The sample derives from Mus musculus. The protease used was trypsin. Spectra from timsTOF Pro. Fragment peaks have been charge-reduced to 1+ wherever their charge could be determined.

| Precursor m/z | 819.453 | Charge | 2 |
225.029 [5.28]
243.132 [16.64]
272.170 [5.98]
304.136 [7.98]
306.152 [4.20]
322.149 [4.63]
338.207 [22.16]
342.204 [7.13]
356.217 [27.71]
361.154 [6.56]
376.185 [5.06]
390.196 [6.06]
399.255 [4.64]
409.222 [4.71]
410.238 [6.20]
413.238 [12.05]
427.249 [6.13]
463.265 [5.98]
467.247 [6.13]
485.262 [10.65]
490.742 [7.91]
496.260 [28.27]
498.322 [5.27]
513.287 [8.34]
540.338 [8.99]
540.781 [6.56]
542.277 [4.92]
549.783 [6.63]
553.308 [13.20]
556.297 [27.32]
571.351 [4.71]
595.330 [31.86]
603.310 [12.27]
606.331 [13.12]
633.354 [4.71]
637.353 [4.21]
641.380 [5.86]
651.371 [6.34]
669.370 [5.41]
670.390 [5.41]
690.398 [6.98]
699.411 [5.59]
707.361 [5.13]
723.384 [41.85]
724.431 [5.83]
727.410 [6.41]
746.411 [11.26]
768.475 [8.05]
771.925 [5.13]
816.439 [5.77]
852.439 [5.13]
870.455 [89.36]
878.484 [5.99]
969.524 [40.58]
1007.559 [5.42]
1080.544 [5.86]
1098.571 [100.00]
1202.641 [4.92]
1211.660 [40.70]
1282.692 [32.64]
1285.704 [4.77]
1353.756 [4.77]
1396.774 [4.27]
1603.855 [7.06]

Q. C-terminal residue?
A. It is arginine (R).

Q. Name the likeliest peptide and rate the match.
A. ELLALEVFQVSHPR, probability 0.99

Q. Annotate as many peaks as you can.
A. b2 = 243.13, y2 = 272.17, internal-SHP = 322.15, b3-H2O = 338.21, b3 = 356.22, internal-EVF = 376.19, a4 = 399.26, internal-ALEV = 413.24, b4 = 427.25, y8(2+) = 485.26, y4 = 496.26, b5 = 540.34, y9-H2O(2+) = 540.78, y9(2+) = 549.78, y5 = 595.33, y10(2+) = 606.33, a6 = 641.38, b6-H2O = 651.37, b6 = 669.37, y6 = 723.38, y13-NH3(2+) = 746.41, y7-H2O = 852.44, y7 = 870.46, y8 = 969.52, y9-H2O = 1080.54, y9 = 1098.57, y10 = 1211.66, y11 = 1282.69

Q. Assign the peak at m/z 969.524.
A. At m/z 969.524: y8, corresponding to the last 8 residues (VFQVSHPR), charge 1+.